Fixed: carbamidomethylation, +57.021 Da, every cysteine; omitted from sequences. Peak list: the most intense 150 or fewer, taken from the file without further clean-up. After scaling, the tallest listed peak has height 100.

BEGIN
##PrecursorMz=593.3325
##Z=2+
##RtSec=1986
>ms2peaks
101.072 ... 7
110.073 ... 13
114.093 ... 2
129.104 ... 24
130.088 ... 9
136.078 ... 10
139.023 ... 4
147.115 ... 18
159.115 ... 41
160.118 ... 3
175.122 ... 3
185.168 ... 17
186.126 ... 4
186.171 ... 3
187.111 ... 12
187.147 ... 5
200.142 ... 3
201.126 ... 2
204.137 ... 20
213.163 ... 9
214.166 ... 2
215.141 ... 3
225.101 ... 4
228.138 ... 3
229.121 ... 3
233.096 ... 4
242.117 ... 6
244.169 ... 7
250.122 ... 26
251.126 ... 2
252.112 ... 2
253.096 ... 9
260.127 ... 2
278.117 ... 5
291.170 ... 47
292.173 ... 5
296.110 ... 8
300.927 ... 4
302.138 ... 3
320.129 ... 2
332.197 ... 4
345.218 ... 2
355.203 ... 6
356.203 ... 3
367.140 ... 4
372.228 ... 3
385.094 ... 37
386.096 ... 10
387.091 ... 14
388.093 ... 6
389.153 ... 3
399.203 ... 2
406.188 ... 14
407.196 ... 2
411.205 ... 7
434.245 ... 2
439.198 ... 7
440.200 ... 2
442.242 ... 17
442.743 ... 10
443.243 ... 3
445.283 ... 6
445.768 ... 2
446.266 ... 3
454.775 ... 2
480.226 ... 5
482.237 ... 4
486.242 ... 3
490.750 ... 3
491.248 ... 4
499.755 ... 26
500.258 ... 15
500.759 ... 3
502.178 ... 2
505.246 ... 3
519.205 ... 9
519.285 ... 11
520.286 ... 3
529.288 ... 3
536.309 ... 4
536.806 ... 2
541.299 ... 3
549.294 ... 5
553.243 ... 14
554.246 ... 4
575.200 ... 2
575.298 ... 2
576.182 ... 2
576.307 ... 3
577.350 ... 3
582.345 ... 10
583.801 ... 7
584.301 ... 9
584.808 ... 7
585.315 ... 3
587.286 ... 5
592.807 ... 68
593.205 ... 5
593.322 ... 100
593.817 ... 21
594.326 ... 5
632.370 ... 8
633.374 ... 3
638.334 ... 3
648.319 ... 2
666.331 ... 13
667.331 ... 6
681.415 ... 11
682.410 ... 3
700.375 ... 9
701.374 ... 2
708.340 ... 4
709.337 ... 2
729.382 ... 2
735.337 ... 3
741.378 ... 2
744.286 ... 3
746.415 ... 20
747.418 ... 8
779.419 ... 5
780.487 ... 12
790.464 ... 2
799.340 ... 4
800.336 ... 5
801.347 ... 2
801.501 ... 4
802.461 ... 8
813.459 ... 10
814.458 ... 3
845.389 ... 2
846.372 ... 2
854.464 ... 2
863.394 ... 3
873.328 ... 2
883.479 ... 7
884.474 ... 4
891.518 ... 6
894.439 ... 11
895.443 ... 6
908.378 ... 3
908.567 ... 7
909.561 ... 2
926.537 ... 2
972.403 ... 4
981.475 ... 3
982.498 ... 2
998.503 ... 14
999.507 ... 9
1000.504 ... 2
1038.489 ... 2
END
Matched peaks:
147.115 y(1)
204.137 y(2)
332.197 y(3)
445.283 y(4)
582.345 y(5)
681.415 y(6)
780.487 y(7)
454.775 y(8)²⁺
536.309 y(9)²⁺
278.117 b(2)
505.246 b(4)
741.378 b(6)
854.464 b(7)
129.104 y(1)-H2O
130.088 y(1)-NH3
186.126 y(2)-H2O
187.111 y(2)-NH3
891.518 y(8)-NH3
446.266 y(8)-NH3²⁺
389.153 b(3)-NH3
587.286 b(5)-NH3
250.122 a(2)
101.072 immonium Q
110.073 immonium H
136.078 immonium Y
251.126 a(2)+i
536.806 y(9)²⁺+i
Best hit: NYQVVHIQGK (0.99)
Formula: C53H84N16O15; Precursor mass error: +17.1 ppm; Share of listed intensity explained: 20%; Cleavages seen: 9 of 9; From protein: FAD-dependent oxidoreductase (RAK27_05870, A0AAW9JRE2); Location: 351-360; Neutral mass: 1184.650 Da; Order not fixed by the main ion series: none

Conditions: Conditions of this sample: material: bacterial cells; medium: meat simulation medium; time: exponential growth phase. Protease for the digest: trypsin. Mass spectrometer: Q Exactive HF-X. Fragmentation method: HCD.